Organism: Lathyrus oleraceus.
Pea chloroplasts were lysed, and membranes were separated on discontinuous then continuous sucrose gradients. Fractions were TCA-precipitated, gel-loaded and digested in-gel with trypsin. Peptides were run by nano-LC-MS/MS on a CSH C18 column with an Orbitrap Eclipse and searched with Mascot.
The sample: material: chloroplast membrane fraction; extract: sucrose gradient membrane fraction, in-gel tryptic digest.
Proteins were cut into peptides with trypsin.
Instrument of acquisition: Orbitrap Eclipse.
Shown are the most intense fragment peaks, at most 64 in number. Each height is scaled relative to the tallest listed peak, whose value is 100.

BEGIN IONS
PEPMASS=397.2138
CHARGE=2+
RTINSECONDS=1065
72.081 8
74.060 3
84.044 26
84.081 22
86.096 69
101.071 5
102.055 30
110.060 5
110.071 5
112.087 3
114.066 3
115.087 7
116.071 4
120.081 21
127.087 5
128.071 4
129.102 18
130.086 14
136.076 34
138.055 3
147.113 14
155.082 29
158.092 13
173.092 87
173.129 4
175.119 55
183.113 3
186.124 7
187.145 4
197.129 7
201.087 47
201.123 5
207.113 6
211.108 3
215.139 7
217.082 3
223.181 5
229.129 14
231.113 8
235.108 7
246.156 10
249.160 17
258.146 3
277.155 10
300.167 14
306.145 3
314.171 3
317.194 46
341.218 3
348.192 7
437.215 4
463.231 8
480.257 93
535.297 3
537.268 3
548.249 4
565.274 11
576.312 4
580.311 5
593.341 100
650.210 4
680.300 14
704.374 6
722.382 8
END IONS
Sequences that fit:
1. AELYAAR - 0.99
Mods: none; Elemental formula: C35H56N10O11; Source protein: Magnesium-chelatase subunit ChlD, chloroplastic (CHLD, O22437); Species: Pisum sativum
Peak identities: 175.119 is y1, 246.156 is y2, 317.194 is y3, 480.257 is y4, 593.341 is y5, 722.382 is y6, 201.087 is b2, 314.171 is b3, 158.092 is y1-NH3, 229.129 is y2-NH3, 300.167 is y3-NH3, 463.231 is y4-NH3, 576.312 is y5-NH3, 704.374 is y6-H2O, 173.092 is a2, 207.113 is internal YA-CO, 235.108 is internal YA, 249.160 is internal LY-CO, 277.155 is internal LY, 306.145 is internal YAA, 348.192 is internal LYA, 84.044 is imm E-H2O, 86.096 is imm L/I, 102.055 is imm E, 112.087 is imm R-NH3, 136.076 is imm Y